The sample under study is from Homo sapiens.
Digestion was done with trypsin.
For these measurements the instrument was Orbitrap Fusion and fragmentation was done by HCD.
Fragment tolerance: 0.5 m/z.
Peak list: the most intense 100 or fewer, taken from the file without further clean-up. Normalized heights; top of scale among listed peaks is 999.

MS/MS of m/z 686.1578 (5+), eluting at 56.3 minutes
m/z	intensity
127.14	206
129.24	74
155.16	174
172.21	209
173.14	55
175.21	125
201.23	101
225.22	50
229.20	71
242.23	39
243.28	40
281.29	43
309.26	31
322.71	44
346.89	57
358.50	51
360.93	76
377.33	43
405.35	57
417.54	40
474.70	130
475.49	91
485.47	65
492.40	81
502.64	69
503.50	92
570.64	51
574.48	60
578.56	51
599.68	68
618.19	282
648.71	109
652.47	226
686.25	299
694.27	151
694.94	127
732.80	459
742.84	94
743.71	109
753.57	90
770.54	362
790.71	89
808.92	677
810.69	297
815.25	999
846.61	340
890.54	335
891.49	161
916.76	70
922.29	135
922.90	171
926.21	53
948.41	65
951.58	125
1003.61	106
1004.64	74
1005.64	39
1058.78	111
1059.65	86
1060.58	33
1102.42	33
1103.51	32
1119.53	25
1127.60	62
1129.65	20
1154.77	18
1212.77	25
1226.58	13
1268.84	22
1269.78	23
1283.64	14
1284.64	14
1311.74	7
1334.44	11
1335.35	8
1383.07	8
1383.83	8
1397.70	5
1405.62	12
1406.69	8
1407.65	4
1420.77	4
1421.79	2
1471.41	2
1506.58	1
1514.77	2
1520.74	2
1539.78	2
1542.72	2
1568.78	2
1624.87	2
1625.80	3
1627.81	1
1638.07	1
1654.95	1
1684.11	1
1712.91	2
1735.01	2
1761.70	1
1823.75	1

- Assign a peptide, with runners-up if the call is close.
  GNPGLHSPMLDLDNDTRPSVLGHLSQTASLKR - 99%

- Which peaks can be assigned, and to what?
  175.21 [y(1)], 503.50 [y(4)], 574.48 [y(5)], 890.54 [y(8)], 1003.61 [y(9)], 926.21 [y(17)²⁺], 618.19 [y(17)³⁺], 694.27 [y(19)³⁺], 732.80 [y(20)³⁺], 770.54 [y(21)³⁺], 1268.84 [y(23)²⁺], 922.29 [y(25)³⁺], 951.58 [y(26)³⁺], 172.21 [b(2)], 1119.53 [b(11)], 485.47 [y(4)-H2O], 155.16 [b(2)-NH3], 309.26 [b(4)-NH3], 808.92 [b(23)³⁺ or y(22)³⁺], 846.61 [b(24)³⁺ or y(23)³⁺]

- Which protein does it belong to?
  Exocyst complex component 2 (EXOC2, Q96KP1), residues 398 to 429.